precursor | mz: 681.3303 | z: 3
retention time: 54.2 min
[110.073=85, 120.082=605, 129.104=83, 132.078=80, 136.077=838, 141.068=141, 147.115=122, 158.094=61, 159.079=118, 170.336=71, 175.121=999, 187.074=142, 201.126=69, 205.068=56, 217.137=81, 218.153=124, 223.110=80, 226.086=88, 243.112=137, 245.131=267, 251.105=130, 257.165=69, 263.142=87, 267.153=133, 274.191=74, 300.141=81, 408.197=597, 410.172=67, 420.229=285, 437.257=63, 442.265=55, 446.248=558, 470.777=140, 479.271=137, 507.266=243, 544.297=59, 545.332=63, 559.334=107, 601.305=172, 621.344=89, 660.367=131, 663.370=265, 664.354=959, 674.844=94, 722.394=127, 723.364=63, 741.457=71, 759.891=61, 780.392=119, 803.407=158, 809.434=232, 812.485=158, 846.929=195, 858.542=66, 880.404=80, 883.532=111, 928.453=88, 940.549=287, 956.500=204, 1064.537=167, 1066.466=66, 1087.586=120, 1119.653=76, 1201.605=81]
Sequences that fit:
- ADYSSAVFHGNLGTFWNR [firm]
Elemental formula: C93H128N26O27 | Intensity explained: 35% | Protein: LTA synthase family protein (KII88_00095, A0AB35FVM8) | Position in protein: 364-381 | Species: Leuconostoc gelidum | Precursor neutral mass: 2040.969 Da
Peak labels: H immonium 110.07; F immonium 120.08; Y immonium 136.08; y1-NH3 158.09; a2 159.08; y1 175.12; b2 187.07; y10 2+ 601.31; y11 2+ 674.84; y5 723.36; y13 2+ 759.89; y6 780.39; y14 2+ 803.41; y15 2+ 846.93; y16 2+ 928.45; y9 1064.54; y10 1201.61

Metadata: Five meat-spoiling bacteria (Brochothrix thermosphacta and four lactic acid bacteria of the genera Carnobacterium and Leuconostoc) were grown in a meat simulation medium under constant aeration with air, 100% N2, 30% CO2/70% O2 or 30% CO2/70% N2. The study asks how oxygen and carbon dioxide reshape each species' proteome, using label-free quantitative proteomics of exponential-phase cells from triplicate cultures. Sample details: material: bacterial cells; medium: meat simulation medium; time: exponential growth phase. The peptides come from proteins digested with trypsin. Tandem mass spectra were obtained on Q Exactive HF-X by means of HCD fragmentation.